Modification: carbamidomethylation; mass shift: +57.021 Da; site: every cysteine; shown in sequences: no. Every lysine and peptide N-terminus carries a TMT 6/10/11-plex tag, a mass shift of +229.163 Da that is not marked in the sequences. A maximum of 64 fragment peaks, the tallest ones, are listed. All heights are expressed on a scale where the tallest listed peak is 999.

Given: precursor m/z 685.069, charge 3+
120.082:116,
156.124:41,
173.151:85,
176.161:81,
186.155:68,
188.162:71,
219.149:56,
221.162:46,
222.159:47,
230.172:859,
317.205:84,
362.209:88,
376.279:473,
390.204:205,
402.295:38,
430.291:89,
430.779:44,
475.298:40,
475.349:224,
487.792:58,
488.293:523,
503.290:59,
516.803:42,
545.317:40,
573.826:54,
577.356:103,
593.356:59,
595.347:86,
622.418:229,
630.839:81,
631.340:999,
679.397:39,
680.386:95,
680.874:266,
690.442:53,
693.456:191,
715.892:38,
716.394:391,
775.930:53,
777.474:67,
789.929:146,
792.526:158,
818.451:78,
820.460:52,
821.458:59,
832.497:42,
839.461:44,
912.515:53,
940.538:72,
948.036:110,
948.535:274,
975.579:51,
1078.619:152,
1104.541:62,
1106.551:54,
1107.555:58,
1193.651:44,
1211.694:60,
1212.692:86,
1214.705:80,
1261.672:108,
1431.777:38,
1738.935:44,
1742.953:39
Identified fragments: 631.340 b(8)(2+); 230.172 cleaved tag; 488.293 b(4)(2+); 376.279 y(1); 716.394 b(10)(2+); 680.874 b(9)(2+); 622.418 y(3); 475.349 y(2); 390.204 b(1); 693.456 y(4); 792.526 y(5); 1078.619 y(9); 789.929 b(11)(2+); 120.082 imm F; 1261.672 b(8); 362.209 a(1); 503.290 b(2); 573.826 b(7)(2+); 975.579 b(4); 430.779 b(3)(2+); 839.461 b(12)(2+); 1193.651 y(10); 832.497 y(12)(2+); 516.803 b(5)(2+); 545.317 b(6)(2+); 475.298 a(2); 679.397 p-17(3+); 1431.777 b(10)
Possible sequences:
1) CLKDGGGDVAFVK - 99%
Mods: only the fixed ones; Theoretical neutral mass: 2052.1646 Da; Intensity explained: 69%; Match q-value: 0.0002

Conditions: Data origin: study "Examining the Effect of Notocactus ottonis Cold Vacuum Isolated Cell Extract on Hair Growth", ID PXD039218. Conditions of this sample: organism: Mus musculus; material: skin; treatment: vehicle (propylene glycol, ethanol, water); time: 1 week; fraction: 4. Proteolysis was carried out with trypsin. Setup: Q Exactive, HCD.